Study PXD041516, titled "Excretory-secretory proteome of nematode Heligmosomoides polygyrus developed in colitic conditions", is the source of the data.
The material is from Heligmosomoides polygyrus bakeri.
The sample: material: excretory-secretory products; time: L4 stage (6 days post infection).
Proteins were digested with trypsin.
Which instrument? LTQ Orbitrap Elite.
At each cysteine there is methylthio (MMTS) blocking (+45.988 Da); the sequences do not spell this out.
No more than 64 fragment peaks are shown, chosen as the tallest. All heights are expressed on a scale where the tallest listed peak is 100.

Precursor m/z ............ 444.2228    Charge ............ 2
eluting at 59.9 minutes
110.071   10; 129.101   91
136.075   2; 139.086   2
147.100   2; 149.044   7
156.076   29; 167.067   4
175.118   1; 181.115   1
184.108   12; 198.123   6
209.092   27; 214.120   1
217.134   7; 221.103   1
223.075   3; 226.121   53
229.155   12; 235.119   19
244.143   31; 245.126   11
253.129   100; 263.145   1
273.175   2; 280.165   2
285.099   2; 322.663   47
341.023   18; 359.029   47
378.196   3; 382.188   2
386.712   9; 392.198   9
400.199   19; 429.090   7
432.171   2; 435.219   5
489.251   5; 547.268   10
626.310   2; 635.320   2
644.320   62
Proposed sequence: DKPFFPH
Certainty: high, 99%
Formula: C44H58N10O10 | Calculated monoisotopic mass: 886.4337 Da | Intensity explained: 56% | Bonds covered: 6 of 6 | From protein: Nucleoside diphosphate kinase (HPBE_LOCUS6223, A0A183FHH5) | Species: Heligmosomoides polygyrus | Observed mass: 886.431 Da | Stretches of unproven order: none
Annotated peaks:
110.071   10 [H immonium]; 129.101   91 [unassigned]
136.075   2 [unassigned]; 139.086   2 [unassigned]
147.100   2 [unassigned]; 149.044   7 [unassigned]
156.076   29 [y1]; 167.067   4 [unassigned]
175.118   1 [unassigned]; 181.115   1 [unassigned]
184.108   12 [unassigned]; 198.123   6 [unassigned]
209.092   27 [unassigned]; 214.120   1 [unassigned]
217.134   7 [unassigned]; 221.103   1 [unassigned]
223.075   3 [unassigned]; 226.121   53 [b2-H2O]
229.155   12 [unassigned]; 235.119   19 [y2-H2O]
244.143   31 [unassigned]; 245.126   11 [unassigned]
253.129   100 [y2]; 263.145   1 [unassigned]
273.175   2 [unassigned]; 280.165   2 [unassigned]
285.099   2 [unassigned]; 322.663   47 [y5++]
341.023   18 [unassigned]; 359.029   47 [unassigned]
378.196   3 [y6-NH3++]; 382.188   2 [y3-H2O]
386.712   9 [y6++]; 392.198   9 [int PFF]
400.199   19 [y3]; 429.090   7 [unassigned]
432.171   2 [unassigned]; 435.219   5 [precursor-H2O++]
489.251   5 [int PFFP]; 547.268   10 [y4]
626.310   2 [unassigned]; 635.320   2 [b5]
644.320   62 [y5]